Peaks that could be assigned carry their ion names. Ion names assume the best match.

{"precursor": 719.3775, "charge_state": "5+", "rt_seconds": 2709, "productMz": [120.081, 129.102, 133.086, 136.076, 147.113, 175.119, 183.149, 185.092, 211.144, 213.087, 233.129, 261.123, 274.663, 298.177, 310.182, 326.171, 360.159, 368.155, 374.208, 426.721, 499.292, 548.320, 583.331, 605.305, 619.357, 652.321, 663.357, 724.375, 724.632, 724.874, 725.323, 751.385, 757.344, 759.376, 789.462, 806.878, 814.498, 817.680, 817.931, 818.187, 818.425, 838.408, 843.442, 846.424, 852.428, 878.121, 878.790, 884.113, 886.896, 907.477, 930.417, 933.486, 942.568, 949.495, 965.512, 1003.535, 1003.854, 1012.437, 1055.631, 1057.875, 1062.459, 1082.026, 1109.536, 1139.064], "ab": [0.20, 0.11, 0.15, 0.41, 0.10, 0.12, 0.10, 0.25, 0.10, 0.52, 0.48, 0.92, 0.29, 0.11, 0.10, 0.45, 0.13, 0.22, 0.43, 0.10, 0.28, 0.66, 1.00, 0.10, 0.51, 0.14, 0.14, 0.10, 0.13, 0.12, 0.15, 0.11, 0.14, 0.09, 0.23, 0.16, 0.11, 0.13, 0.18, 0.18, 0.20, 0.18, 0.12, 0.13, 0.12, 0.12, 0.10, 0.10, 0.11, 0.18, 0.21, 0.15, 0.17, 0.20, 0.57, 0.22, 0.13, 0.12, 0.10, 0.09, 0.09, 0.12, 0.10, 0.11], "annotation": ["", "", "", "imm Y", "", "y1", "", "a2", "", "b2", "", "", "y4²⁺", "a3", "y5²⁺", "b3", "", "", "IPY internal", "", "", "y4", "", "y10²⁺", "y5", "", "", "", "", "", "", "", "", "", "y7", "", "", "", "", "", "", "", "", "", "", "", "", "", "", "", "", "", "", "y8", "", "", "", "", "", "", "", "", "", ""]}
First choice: DPIPYLPPLEKLPHEKHHNQPYC(+57.02)GIAPYIR
Confidence in the match: 0.90
Elemental formula: C167H250N44O43S
Cleavages seen: 8 of 29
From protein: U1 small nuclear ribonucleoprotein 70 kDa (SNRNP70, P08621)
Position in protein: 17-46
Taxon: Homo sapiens
Order not shown by the fragments: D1-P2, P4-Q20, P21-Y22, G24-I25, P27-I29

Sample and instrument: The specimen is from Homo sapiens. Experimental condition: strain: HEK293T; medium: DMEM with 10% fetal calf serum and 2 mM glutamine; method: Q Exactive, HCD, label-free. The peptides result from digestion with trypsin. Peptide fragmentation: HCD.